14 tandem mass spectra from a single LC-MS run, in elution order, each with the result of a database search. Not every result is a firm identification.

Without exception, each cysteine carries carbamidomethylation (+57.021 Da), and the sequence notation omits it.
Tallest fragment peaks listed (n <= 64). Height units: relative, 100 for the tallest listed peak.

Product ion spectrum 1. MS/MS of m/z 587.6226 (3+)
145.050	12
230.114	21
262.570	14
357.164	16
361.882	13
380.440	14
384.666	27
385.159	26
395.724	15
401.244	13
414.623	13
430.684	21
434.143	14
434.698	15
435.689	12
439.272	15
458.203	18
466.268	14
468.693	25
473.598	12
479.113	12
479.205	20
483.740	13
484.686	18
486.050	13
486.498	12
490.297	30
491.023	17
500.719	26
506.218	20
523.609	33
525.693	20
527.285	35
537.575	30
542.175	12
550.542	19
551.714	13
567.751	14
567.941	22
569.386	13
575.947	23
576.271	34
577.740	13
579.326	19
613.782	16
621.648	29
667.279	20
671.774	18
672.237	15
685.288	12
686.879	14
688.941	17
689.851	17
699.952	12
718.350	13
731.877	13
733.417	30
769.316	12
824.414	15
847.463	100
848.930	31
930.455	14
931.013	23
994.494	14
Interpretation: ASSHSSQTQGGGSVTKK[+114.0429] (prob. 0.65); or ASSHSSQTQGGGSVTK[+114.0429]K (prob. 0.25)
The fragments leave the site open.
Assigned peaks (top candidate): 384.67 = b8-H2O(2+), 385.16 = b8-NH3(2+), 395.72 = y7(2+), 490.30 = y3, 577.74 = b13-H2O(2+), 667.28 = b7-H2O, 685.29 = b7, 689.85 = y13(2+), 733.42 = y6, 769.32 = b8-NH3, 847.46 = y8

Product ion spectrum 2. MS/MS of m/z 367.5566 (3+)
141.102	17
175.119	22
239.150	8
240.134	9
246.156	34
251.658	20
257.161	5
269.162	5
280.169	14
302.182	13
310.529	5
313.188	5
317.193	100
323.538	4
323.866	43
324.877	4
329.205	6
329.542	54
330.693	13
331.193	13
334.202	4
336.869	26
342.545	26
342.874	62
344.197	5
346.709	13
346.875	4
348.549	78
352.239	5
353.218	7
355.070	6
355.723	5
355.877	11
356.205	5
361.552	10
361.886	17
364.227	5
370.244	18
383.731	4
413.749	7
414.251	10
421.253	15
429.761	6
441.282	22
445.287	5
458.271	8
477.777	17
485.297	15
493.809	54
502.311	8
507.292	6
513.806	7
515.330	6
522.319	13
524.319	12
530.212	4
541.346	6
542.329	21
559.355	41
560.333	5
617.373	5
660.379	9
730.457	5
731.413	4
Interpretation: KQLATK[+114.0429]AAR (prob. 0.99)
Assigned peaks: 175.12 = y1, 239.15 = b2-H2O, 240.13 = b2-NH3, 246.16 = y2, 257.16 = b2, 280.17 = y4(2+), 313.19 = internal QLA, 317.19 = y3, 330.69 = y5(2+), 353.22 = b3-NH3, 361.55 = p-H2O(3+), 370.24 = b3, 383.73 = b6-H2O(2+), 413.75 = y7-H2O(2+), 441.28 = b4, 477.78 = y8-H2O(2+), 524.32 = b5-H2O, 542.33 = b5, 660.38 = y5, 731.41 = y6

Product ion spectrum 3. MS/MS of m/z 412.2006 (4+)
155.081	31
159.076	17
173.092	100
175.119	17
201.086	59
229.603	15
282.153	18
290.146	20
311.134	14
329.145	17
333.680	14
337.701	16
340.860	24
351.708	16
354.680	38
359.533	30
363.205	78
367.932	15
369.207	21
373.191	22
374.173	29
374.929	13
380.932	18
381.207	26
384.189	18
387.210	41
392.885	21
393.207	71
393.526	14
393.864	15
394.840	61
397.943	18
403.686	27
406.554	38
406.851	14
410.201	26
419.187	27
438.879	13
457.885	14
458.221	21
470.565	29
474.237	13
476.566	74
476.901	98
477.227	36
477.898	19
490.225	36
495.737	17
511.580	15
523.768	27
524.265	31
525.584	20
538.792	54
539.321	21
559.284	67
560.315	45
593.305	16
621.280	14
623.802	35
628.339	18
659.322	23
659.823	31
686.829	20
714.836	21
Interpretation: AEQAEADKK[+114.0429]AAEDR (prob. 0.60); or AEQAEADK[+114.0429]KAAEDR (prob. 0.40)
The fragments leave the site open.
Assigned peaks (top candidate): 173.09 = a2, 175.12 = y1, 201.09 = b2, 290.15 = y2, 311.13 = b3-H2O, 329.15 = b3, 373.19 = y9(3+), 419.19 = y3, 490.23 = y4, 523.77 = y8(2+), 524.27 = y8(2+)+i, 525.58 = y13(3+), 559.28 = y9(2+), 623.80 = y10(2+), 659.32 = y11(2+), 659.82 = y11(2+)+i, 714.84 = y12-NH3(2+)

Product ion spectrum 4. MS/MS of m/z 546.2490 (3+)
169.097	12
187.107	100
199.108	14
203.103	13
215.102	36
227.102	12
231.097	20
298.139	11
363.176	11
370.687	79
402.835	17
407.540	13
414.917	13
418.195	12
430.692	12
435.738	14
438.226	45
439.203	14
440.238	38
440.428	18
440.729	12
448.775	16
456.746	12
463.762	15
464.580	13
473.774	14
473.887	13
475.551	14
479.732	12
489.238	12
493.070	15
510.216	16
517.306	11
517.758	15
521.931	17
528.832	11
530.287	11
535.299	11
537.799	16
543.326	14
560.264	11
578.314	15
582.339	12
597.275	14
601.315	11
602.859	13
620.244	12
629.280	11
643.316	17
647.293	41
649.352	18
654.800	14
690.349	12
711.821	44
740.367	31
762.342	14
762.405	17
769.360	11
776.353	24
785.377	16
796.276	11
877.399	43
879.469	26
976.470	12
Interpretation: DVTEESVTEDDK[+114.0429]R (prob. 0.90)
Assigned peaks: 187.11 = a2, 215.10 = b2, 298.14 = b3-H2O, 430.69 = y6-NH3(2+), 439.20 = y6(2+), 479.73 = y7-H2O(2+), 711.82 = y11(2+), 776.35 = y5, 877.40 = y6, 976.47 = y7

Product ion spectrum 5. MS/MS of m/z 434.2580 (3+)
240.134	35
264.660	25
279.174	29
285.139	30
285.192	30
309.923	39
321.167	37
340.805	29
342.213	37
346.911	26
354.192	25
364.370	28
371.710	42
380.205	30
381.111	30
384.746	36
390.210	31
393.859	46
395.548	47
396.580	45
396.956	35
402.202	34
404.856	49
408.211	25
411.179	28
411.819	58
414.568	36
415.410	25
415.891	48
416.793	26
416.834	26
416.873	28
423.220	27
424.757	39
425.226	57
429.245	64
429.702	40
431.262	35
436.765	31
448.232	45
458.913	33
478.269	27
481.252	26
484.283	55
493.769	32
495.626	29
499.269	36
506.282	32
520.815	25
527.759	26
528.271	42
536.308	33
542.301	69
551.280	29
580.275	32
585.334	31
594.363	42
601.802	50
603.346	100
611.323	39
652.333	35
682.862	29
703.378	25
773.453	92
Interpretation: SKGGVVGIKVDK[+114.0429] (prob. 0.75); or SKGGVVGIK[+114.0429]VDK (prob. 0.15)
The fragments leave the site open.
Assigned peaks (top candidate): 264.66 = b6(2+), 429.25 = b5, 436.77 = y7(2+), 520.82 = b11(2+), 585.33 = b7, 603.35 = y4, 773.45 = y6

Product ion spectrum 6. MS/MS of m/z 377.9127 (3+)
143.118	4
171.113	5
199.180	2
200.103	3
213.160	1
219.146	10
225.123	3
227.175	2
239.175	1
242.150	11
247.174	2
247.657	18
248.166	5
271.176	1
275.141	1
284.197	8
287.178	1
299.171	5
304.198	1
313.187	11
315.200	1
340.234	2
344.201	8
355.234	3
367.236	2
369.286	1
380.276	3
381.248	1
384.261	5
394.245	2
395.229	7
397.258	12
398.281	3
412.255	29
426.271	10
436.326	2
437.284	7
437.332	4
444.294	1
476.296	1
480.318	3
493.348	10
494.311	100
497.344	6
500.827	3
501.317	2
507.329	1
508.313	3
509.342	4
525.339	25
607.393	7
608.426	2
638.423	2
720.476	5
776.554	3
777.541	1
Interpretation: ALNLIGKKFK (prob. 0.90)
Assigned peaks: 271.18 = a3, 284.20 = internal LIG, 299.17 = b3, 304.20 = y5(2+), 384.26 = a4, 394.25 = b4-H2O, 395.23 = b4-NH3, 412.26 = b4, 497.34 = a5, 507.33 = b5-H2O, 508.31 = b5-NH3, 525.34 = b5, 607.39 = y5, 720.48 = y6

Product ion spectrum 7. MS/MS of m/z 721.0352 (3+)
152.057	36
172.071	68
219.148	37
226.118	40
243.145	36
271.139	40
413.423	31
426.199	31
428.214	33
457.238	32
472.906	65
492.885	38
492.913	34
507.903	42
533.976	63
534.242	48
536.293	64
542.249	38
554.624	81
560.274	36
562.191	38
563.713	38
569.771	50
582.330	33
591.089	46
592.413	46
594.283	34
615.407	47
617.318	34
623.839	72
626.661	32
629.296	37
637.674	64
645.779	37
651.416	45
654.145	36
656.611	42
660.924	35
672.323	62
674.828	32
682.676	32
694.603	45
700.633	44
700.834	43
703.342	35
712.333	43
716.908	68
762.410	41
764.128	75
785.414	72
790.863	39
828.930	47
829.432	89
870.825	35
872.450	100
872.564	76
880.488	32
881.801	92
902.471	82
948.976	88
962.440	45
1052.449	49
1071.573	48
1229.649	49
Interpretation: GNVFSSPTAAGTPNKETAGLK[+114.0429] (prob. 0.90)
Assigned peaks: 172.07 = b2, 243.15 = a3, 271.14 = b3, 536.29 = y9(2+), 785.41 = y15(2+), 828.93 = y16(2+), 829.43 = y16(2+)+i, 872.45 = y17(2+), 1071.57 = y9, 1229.65 = y11

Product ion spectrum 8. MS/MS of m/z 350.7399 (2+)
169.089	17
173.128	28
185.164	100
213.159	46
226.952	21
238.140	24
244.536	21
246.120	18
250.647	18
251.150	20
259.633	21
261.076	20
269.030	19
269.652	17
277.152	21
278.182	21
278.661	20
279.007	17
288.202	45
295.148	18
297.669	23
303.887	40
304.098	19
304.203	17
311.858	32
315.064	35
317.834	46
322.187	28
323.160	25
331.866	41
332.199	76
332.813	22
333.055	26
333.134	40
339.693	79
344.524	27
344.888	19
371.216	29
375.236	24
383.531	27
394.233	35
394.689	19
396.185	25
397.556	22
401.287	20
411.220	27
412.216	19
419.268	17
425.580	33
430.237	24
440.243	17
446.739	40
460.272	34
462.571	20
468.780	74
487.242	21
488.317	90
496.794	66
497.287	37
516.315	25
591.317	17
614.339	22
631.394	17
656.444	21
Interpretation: LVVKGGK (prob. 0.50)
Assigned peaks: 185.16 = a2, 213.16 = b2, 488.32 = y5

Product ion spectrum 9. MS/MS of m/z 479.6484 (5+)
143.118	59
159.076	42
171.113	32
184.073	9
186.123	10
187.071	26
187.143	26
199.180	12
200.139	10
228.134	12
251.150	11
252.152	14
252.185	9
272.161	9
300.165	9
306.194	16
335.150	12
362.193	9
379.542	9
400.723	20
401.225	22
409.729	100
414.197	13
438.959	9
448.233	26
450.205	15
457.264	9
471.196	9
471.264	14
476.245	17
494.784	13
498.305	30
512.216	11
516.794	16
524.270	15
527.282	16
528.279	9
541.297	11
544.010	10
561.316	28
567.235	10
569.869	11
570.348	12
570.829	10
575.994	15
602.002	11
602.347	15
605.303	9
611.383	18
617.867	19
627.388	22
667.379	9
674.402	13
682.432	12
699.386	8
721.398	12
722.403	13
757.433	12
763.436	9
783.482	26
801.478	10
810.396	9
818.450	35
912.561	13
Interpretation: AVDEK[+114.0429]GWEYGITIPPDHKPK (prob. 0.60)
Assigned peaks: 143.12 = a2, 171.11 = b2, 272.16 = internal GIT, 400.72 = y7-H2O(2+), 409.73 = y7(2+), 457.26 = y8-H2O(2+), 476.25 = p-NH3(5+), 516.79 = y9(2+), 721.40 = y6, 818.45 = y7

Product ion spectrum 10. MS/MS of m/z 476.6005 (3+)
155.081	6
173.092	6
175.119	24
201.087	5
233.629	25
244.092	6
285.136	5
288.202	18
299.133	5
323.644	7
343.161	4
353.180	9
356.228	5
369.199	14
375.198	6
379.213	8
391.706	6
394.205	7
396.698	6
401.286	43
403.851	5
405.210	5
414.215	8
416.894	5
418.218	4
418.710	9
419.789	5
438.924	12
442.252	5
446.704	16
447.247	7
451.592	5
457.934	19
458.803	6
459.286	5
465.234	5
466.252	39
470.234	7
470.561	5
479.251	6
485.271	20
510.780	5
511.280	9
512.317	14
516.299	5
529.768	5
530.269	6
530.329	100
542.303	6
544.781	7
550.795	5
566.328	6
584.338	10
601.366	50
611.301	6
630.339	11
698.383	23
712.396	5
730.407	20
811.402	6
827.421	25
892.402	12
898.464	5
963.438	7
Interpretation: K[+114.0429]LEVNEAELLR (prob. 0.99)
Assigned peaks: 173.09 = internal EA-CO, 175.12 = y1, 201.09 = internal EA, 244.09 = internal NE, 288.20 = y2, 343.16 = internal EVN, 356.23 = b2, 401.29 = y3, 405.21 = b6-H2O(2+), 414.22 = b6(2+), 485.27 = b3, 512.32 = y4-H2O, 530.33 = y4, 566.33 = b4-H2O, 584.34 = b4, 601.37 = y5, 698.38 = b5, 712.40 = y6-H2O, 730.41 = y6, 827.42 = b6, 898.46 = b7

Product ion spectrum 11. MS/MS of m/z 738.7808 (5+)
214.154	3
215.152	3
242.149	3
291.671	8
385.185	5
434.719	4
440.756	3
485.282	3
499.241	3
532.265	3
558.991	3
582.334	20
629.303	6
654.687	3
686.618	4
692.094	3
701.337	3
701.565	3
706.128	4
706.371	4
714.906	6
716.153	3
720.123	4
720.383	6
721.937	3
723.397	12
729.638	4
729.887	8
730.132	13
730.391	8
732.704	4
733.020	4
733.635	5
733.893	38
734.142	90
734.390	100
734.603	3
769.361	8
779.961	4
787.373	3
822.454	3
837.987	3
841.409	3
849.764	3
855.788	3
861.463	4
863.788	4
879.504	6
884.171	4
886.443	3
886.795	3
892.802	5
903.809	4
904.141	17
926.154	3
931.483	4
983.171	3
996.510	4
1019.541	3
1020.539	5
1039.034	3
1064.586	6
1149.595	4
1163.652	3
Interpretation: HTFSGVASVESSSGEAFHVGK[+114.0429]TPIVGQPSIPGGPVR (prob. 0.60)
Assigned peaks: 291.67 = y6(2+), 385.19 = b8-H2O(2+), 434.72 = b9-H2O(2+), 485.28 = y5, 499.24 = b10-H2O(2+), 582.33 = y6, 629.30 = b6, 769.36 = b8-H2O, 787.37 = b8, 879.50 = y9, 886.44 = b9, 1064.59 = y11, 1163.65 = y12

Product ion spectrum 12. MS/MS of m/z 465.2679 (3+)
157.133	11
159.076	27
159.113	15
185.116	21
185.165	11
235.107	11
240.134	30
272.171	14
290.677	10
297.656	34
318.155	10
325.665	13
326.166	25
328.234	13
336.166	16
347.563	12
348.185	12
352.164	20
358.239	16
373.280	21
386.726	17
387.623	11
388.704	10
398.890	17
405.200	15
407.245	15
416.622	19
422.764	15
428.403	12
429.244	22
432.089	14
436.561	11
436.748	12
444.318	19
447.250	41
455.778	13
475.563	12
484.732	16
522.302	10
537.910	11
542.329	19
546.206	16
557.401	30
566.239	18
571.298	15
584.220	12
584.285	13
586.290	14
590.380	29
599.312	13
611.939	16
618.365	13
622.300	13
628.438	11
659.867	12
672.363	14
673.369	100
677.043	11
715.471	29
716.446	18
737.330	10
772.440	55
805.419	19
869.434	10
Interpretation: YCK[+114.0429]ISALALLK (prob. 0.90)
Assigned peaks: 358.24 = y7(2+), 373.28 = y3, 444.32 = y4, 557.40 = y5, 566.24 = b3, 628.44 = y6, 715.47 = y7

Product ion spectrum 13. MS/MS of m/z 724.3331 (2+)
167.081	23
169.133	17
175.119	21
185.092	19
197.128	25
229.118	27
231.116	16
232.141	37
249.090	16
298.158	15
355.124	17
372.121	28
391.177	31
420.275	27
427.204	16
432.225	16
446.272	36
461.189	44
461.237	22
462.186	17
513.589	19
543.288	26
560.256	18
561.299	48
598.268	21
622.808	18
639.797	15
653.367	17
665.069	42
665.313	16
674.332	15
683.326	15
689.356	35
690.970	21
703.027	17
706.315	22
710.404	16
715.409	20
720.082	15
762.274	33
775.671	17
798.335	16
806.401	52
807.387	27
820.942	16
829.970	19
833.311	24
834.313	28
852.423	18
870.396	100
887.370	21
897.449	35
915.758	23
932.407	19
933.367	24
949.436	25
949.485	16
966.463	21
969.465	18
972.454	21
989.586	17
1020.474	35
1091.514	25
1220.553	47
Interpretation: MVM[+15.9949]TVFACLM[+15.9949]GR (prob. 0.90)
Assigned peaks: 175.12 = y1, 231.12 = b2, 232.14 = y2, 461.19 = b4-H2O, 560.26 = b5-H2O, 806.40 = y7-CH4SO, 870.40 = y7, 969.47 = y8

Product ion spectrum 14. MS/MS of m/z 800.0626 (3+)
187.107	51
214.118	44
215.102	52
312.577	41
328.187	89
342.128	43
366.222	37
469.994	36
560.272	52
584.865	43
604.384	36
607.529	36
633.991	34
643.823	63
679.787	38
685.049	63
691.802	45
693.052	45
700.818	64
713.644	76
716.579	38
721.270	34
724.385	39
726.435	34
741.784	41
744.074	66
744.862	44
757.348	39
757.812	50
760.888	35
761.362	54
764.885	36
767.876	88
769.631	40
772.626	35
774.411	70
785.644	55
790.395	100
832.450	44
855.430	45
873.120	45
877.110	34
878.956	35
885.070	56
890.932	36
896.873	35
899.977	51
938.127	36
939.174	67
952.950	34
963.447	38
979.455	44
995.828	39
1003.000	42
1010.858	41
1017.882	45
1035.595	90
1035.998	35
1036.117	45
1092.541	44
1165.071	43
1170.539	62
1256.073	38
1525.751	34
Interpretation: DVILDEK[+114.0429]SITGEEMSDIYVK (prob. 0.90)
Assigned peaks: 187.11 = a2, 215.10 = b2, 328.19 = b3, 724.39 = y6, 855.43 = y7, 979.46 = y16(2+), 1036.00 = y17(2+), 1092.54 = y18(2+), 1170.54 = y10, 1525.75 = b13-H2O

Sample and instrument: The sample analysed here came from Homo sapiens. Conditions of this sample: treatment: vehicle (DMSO). Cleavage enzyme: trypsin. Precursors were fragmented using HCD; instrument: Orbitrap Fusion Lumos.